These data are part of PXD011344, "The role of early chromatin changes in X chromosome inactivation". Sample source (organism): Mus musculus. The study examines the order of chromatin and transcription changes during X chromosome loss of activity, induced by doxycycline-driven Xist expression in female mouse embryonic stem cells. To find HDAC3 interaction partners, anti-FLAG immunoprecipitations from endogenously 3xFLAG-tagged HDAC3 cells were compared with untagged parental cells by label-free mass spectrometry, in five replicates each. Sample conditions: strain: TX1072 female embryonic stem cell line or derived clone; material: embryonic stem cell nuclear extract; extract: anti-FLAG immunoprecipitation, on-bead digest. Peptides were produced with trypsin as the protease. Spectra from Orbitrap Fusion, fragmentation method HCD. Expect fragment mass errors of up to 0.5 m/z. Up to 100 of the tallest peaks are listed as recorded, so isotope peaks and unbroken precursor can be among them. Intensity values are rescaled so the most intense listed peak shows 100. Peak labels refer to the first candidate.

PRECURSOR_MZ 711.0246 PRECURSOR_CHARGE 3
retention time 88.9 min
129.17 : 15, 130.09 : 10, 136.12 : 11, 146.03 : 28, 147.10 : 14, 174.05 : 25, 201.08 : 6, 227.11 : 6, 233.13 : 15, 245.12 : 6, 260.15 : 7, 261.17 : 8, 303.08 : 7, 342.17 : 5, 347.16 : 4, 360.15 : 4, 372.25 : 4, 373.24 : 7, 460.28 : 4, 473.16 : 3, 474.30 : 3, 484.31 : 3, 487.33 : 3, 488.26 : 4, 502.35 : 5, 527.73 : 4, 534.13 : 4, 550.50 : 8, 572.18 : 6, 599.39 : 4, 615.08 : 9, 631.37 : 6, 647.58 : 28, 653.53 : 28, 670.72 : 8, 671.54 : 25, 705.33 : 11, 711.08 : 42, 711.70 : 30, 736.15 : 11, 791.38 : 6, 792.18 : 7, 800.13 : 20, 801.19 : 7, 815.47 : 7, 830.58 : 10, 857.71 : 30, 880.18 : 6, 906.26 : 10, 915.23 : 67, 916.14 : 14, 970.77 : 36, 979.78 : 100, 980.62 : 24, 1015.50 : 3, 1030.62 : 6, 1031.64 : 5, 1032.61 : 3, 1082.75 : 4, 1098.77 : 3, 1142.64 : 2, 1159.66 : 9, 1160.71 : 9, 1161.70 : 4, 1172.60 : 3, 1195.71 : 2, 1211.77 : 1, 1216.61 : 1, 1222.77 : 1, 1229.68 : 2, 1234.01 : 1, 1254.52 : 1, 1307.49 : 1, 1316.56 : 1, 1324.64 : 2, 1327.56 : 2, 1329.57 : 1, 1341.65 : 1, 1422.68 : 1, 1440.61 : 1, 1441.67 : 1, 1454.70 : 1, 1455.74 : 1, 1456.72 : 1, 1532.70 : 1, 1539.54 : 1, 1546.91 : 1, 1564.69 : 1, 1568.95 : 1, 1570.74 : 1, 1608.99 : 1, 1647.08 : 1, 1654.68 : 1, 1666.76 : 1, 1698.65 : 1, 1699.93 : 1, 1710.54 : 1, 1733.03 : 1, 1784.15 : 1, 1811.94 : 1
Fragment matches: 260.15 [y2], 373.24 [y3], 502.35 [y4], 631.37 [y5], 550.50 [y9++], 615.08 [y10++], 671.54 [y11++], 736.15 [y12++], 800.13 [y13++], 857.71 [y14++], 572.18 [y14+++], 915.23 [y15++], 979.78 [y16++], 653.53 [y16+++], 174.05 [b1], 303.08 [b2], 1316.56 [b10], 880.18 [b14++], 129.17 [y1-H2O], 484.31 [y4-H2O], 1082.75 [y9-NH3], 906.26 [y15-H2O++], 970.77 [y16-H2O++], 647.58 [y16-H2O+++], 146.03 [a1], 705.33 [parent-H2O+++]
Interpretation: [Acetyl]-MEDDQELERKAIEELLK
ID confidence: almost certain
Theoretical neutral mass: 2130.0515 Da; Explained intensity: 60%; Cleavages seen: 13 of 16; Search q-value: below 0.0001; Protein match: Polymerase (RNA) I polypeptide D (Polr1d, Q9D1M1); Location: 1-17; Taxon: Mus musculus; Stretches of unproven order: R9-K10, A11-I12, L16-K17